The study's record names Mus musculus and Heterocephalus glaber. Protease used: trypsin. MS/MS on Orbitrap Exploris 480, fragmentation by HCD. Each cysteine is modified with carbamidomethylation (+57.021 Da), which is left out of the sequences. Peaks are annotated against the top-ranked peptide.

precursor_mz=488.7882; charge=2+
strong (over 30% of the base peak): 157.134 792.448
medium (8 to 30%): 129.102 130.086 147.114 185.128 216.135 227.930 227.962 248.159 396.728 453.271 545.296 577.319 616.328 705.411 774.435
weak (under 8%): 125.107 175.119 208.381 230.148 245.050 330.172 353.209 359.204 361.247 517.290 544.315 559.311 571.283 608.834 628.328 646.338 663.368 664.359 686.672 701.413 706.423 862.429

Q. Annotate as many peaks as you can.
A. 147.114 = y1 | 248.159 = y2 | 361.247 = y3 | 577.319 = y5 | 705.411 = y6 | 353.209 = y6^2 | 792.448 = y7 | 396.728 = y7^2 | 453.271 = y8^2 | 185.128 = b2 | 616.328 = b6 | 129.102 = y1-18 | 130.086 = y1-17 | 230.148 = y2-18 | 559.311 = y5-18 | 774.435 = y7-18 | 157.134 = a2 | 216.135 = int(SK)

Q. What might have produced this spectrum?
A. AISKSELTK
Est. probability: 99%

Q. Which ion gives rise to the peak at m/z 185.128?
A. The ion b2 gives the peak at m/z 185.128; it corresponds to the first 2 residues (AI), charge 1+.